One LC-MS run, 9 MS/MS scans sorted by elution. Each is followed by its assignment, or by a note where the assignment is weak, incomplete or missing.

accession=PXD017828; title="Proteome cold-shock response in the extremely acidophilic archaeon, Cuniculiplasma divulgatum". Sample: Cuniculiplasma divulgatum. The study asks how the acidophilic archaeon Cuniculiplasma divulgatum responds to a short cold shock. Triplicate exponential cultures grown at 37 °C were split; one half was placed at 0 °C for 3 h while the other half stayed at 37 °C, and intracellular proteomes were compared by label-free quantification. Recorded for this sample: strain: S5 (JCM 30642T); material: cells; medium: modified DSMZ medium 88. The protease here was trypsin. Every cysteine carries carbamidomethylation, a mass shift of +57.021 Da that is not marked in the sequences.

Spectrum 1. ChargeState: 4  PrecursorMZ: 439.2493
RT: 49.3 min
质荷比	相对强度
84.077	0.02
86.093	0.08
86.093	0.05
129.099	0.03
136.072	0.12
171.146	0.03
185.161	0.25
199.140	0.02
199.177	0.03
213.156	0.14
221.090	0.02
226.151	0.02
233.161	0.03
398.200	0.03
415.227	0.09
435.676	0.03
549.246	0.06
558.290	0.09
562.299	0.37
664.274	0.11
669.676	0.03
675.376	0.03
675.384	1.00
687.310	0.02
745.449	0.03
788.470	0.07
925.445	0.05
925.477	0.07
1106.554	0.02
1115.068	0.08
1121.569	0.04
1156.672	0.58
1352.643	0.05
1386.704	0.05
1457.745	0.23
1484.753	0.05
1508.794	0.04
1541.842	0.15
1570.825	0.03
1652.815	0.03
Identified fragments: 745.449: y(7); 1541.842: y(14); 213.156: b(2) +VI; 185.161: a(2)
Suggested sequence: VIEMLTGHKPVLTTSK
Confidence: low

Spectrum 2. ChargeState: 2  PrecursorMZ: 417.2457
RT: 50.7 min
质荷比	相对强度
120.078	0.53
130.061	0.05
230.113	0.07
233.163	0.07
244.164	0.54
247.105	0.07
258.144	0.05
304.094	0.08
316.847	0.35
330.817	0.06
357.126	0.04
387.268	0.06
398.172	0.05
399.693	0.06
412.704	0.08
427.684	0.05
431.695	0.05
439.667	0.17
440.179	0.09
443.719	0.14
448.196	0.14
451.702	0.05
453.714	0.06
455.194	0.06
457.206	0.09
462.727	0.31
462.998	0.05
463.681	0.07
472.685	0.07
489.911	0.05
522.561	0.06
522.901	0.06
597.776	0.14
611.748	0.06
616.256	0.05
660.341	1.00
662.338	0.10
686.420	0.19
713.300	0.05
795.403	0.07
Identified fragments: 387.268: y(3) +LVR; 686.420: y(6) +GEI; 120.078: imm. F
Suggested sequence: FGEILVR
Confidence: high
Error: -4.6 ppm
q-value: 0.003

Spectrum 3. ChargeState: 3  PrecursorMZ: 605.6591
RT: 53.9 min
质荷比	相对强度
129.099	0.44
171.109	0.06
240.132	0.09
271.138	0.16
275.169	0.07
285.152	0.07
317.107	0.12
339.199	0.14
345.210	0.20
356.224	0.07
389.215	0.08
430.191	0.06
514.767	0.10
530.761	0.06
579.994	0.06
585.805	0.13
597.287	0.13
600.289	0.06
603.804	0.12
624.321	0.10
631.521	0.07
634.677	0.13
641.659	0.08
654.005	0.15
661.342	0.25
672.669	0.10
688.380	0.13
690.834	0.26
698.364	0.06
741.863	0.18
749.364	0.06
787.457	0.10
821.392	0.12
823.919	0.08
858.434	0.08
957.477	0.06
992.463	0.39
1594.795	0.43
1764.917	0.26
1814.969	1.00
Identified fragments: 345.210: y(3) +PTK; 688.380: y(6) +LTE; 787.457: y(7) +V; 858.434: b(8); 957.477: b(9) +V; 514.767: b(10)²⁺ +A; 271.138: b(5)-H2O²⁺; 1814.969: prec
Suggested sequence: VKDTDLGEVAVLTEPTK
Confidence: high
Error: -6.5 ppm
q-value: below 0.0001
Source protein: Glucose 1-dehydrogenase (CSP5_0708, A0A1N5TVS6)
Protein positions: 139-155

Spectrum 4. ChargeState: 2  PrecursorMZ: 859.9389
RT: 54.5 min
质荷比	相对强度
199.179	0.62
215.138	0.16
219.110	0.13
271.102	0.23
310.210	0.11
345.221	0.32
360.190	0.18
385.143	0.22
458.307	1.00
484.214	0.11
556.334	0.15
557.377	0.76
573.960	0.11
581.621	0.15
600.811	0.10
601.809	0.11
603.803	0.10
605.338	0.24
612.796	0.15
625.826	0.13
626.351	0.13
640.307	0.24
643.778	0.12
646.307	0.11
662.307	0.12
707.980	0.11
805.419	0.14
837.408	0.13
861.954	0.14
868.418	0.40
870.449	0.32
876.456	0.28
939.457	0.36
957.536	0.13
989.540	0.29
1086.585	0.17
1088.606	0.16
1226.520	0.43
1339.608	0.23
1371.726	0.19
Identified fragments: 805.419: y(7); 876.456: y(8) +A; 989.540: y(9) +L; 1088.606: y(10) +V; 1371.726: y(13) +PDA
Suggested sequence: FAEPDAVLATNTSNIR
Confidence: high
Error: -0.2 ppm
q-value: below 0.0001
Source protein: 3-hydroxyacyl-CoA dehydrogenase (CPM_0172, A0A1N5SFC5)
Protein positions: 108-123

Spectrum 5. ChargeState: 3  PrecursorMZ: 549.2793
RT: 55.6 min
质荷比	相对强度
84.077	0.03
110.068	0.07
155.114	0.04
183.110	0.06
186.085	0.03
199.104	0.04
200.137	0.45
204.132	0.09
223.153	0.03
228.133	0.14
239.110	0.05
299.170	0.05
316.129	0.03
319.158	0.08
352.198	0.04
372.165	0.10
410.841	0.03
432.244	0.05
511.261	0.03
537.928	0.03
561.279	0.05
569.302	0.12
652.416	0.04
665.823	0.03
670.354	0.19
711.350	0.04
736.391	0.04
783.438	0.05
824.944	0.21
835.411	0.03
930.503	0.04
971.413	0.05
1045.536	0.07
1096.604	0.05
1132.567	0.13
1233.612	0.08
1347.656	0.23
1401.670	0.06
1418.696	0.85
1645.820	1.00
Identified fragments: 204.132: y(2) +GK; 319.158: y(3) +D; 432.244: y(4) +I; 569.302: y(5) +H; 670.354: y(6) +T; 783.438: y(7) +I; 930.503: y(8) +F; 1045.536: y(9) +D; 1132.567: y(10) +S; 1233.612: y(11) +T; 1347.656: y(12) +N; 1418.696: y(13) +A; 511.261: y(14)³⁺ +L; 228.133: b(2) +NL; 299.170: b(3) +A; 665.823: y(12)-NH3²⁺; 1401.670: y(13)-NH3; 200.137: a(2); 1645.820: prec; 352.198: internal ITH
Suggested sequence: NLANTSDFITHIDGK
Confidence: very high
Error: +3.2 ppm
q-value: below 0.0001
Source protein: 2-oxoglutarate synthase subunit KorA (CPM_1378, A0A1N5VI61)
Protein positions: 413-427

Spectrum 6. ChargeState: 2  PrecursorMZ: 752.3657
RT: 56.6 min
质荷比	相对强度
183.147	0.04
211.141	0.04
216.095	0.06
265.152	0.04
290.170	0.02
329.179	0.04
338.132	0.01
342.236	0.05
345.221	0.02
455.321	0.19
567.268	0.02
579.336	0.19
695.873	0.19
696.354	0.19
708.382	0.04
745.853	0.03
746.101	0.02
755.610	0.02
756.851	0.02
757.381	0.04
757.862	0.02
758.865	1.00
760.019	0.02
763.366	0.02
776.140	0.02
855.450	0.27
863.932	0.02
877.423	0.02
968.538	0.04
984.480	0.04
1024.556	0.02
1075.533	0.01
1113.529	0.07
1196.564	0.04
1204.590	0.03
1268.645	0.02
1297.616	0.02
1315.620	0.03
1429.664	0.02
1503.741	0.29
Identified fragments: 1075.533: y(9); 1204.590: y(10) +E; 757.381: b(6); 1503.741: prec
Suggested sequence: WLETNINEIESR
Confidence: high
Error: -13.1 ppm
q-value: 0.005
Source protein: TPR repeats containing protein (CPM_0631, A0A1N5TQY6)
Protein positions: 144-155

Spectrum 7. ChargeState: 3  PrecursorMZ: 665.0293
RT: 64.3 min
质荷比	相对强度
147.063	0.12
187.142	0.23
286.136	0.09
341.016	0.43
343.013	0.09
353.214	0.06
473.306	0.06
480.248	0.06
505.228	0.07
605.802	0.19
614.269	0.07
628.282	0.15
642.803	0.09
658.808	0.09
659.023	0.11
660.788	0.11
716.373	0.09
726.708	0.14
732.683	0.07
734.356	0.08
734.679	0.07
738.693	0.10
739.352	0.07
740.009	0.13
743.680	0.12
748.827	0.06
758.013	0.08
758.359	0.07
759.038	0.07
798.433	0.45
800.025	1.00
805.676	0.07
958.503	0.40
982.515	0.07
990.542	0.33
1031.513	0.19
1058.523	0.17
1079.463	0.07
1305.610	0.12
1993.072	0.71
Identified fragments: 473.306: y(4); 958.503: y(8); 286.136: b(3) +EGV; 659.023: prec-H2O³⁺; 1993.072: prec
Suggested sequence: EGVLPNINVVPDSWPTKK
Confidence: low

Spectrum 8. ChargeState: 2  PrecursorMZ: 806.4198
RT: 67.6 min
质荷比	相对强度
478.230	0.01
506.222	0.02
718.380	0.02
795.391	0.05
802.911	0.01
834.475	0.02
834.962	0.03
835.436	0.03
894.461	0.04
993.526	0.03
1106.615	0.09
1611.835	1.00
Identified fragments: 795.391: y(7); 894.461: y(8) +V; 993.526: y(9) +V; 1106.615: y(10) +L; 506.222: b(5); 718.380: b(7) +LV; 478.230: a(5); 1611.835: prec
Suggested sequence: YGEGVLVVGSEDLFK
Confidence: high
Error: +3.6 ppm
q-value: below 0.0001
Source protein: peptidylprolyl isomerase (CPM_1476, A0A1N5VTK7)
Protein positions: 42-56

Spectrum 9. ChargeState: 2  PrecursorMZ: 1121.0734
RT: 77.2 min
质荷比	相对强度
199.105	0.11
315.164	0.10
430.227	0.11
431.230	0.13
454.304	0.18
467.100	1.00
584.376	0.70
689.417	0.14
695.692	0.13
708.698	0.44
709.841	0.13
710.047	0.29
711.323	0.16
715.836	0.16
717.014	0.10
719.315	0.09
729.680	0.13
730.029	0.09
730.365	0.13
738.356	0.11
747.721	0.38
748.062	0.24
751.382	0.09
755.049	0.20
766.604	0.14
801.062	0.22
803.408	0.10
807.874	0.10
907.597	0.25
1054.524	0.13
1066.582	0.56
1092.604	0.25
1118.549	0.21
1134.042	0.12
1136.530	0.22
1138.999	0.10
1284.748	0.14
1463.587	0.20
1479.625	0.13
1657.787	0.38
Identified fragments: 584.376: y(5); 907.597: y(8) +PLI; 1284.748: y(11) +FET; 315.164: b(3) +NTV; 1657.787: b(14)
Suggested sequence: NTVSNYDYFETPLIPLNLK
Confidence: low
Alternative assignments: NTVSNYDYFETPIIPINLK, very low